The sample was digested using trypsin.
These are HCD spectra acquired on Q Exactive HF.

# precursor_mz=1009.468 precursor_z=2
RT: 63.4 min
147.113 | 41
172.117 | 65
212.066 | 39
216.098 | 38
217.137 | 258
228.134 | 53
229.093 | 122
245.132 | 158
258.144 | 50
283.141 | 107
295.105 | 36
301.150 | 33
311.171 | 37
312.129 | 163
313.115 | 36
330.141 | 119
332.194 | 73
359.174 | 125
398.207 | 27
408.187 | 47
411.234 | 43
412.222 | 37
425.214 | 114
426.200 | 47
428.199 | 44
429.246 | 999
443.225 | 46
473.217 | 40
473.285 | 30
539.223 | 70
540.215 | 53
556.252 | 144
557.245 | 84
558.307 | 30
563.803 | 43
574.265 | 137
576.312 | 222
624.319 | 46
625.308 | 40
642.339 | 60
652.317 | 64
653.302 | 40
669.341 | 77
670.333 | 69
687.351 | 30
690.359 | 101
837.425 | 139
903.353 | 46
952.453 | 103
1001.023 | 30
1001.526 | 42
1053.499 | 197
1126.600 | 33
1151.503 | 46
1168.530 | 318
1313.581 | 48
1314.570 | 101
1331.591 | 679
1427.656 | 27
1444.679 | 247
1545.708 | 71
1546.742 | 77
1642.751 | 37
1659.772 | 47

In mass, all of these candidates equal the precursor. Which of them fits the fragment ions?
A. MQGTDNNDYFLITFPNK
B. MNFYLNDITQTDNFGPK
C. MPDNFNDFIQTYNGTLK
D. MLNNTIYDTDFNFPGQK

D; MLNNTIYDTDFNFPGQK. The number of matched b and y ions is 1 for A, 1 for B, 1 for C and 18 for D.

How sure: near certain, 99%
Matched peaks: 147.113 -> y1, 332.194 -> y3, 429.246 -> y4, 576.312 -> y5, 690.359 -> y6, 837.425 -> y7, 952.453 -> y8, 1053.499 -> y9, 1168.530 -> y10, 1331.591 -> y11, 1444.679 -> y12, 1545.708 -> y13, 1659.772 -> y14, 245.132 -> b2, 359.174 -> b3, 473.217 -> b4, 574.265 -> b5, 687.351 -> b6, 258.144 -> y2-17, 411.234 -> y4-18, 412.222 -> y4-17, 1151.503 -> y10-17, 1313.581 -> y11-18, 1314.570 -> y11-17, 1427.656 -> y12-17, 1642.751 -> y14-17, 556.252 -> b5-18, 557.245 -> b5-17, 669.341 -> b6-18, 670.333 -> b6-17, 217.137 -> a2, 216.098 -> internal-NT, 228.134 -> internal-LN, 229.093 -> internal-NN, 283.141 -> internal-PGQ, 312.129 -> internal-NNT-18, 330.141 -> internal-NNT, 443.225 -> internal-LNNT